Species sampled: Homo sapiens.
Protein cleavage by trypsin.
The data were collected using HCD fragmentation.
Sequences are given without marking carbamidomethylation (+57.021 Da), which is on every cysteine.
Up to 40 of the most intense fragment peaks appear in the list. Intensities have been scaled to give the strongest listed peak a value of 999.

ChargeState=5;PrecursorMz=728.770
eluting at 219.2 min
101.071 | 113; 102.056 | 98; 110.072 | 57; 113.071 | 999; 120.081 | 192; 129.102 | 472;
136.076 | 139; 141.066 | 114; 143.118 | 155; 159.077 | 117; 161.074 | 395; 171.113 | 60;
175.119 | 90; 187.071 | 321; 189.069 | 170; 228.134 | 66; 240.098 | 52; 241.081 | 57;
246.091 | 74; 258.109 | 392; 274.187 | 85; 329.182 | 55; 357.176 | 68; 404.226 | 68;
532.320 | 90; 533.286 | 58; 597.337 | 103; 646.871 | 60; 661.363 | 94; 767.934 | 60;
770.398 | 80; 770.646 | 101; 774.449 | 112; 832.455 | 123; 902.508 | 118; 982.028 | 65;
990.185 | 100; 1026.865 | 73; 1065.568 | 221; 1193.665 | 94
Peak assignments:
175.119 y(1)+
404.226 y(3)+
532.320 y(4)+
661.363 y(5)+
774.449 y(6)+
902.508 y(7)+
1065.568 y(8)+
533.286 y(8)++
1193.665 y(9)+
597.337 y(9)++
646.871 y(10)++
767.934 y(12)++
832.455 y(13)++
982.028 y(16)++
189.069 b(2)+
246.091 b(3)+
161.074 a(2)+
240.098 internal GEA-H2O
258.109 internal GEA
357.176 internal VQE
101.071 Imm-Q
102.056 Imm-E
120.081 Imm-F
136.076 Imm-Y
Candidate: GMGEAVQEFVDKEEKDAIEELVKYQLEKTQR
Estimated confidence: fairly confident
Share of listed intensity explained: 51% | Cleavages seen: 14 of 30 | Species: Homo sapiens | Measured neutral mass: 3638.814 Da | Order not fixed by the main ion series: G1-M2, E4-K15, D16-I18, E20-L21, T29-Q30